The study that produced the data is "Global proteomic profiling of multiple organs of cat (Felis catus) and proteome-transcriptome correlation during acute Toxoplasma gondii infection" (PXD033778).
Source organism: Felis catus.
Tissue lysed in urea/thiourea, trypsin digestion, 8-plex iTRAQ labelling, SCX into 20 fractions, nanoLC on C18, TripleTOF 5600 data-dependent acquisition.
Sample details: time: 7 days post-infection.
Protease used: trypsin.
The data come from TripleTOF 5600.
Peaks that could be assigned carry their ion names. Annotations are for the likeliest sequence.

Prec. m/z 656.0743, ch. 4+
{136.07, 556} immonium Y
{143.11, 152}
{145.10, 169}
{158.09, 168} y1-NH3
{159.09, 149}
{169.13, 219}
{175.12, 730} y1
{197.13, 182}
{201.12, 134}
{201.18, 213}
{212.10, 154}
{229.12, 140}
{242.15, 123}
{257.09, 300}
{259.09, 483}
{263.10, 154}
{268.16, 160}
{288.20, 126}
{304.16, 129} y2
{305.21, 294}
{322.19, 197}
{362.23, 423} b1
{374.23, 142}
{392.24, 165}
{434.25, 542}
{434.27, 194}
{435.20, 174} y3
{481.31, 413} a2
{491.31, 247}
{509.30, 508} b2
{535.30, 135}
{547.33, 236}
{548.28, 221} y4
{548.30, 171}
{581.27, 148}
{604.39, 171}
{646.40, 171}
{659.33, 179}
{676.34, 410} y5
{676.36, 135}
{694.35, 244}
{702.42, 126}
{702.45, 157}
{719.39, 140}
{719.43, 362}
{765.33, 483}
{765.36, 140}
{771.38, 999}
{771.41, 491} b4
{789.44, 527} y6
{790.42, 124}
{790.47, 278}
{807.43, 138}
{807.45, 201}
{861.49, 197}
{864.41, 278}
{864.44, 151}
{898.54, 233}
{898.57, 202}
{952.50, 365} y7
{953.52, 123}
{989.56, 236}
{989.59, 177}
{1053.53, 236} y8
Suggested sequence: [+304.2054]-GFFDPNTEENLTYLQLMER
Conf.: near certain, 99%
Mods: an iTRAQ 8-plex tag on the N-terminus | Elemental formula: C110[13C]7H177N28[15N]O37S | Calculated monoisotopic mass: 2620.2786 Da | Precursor error: -4.0 ppm | Explained intensity: 33% | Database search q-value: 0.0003 | Species: Felis catus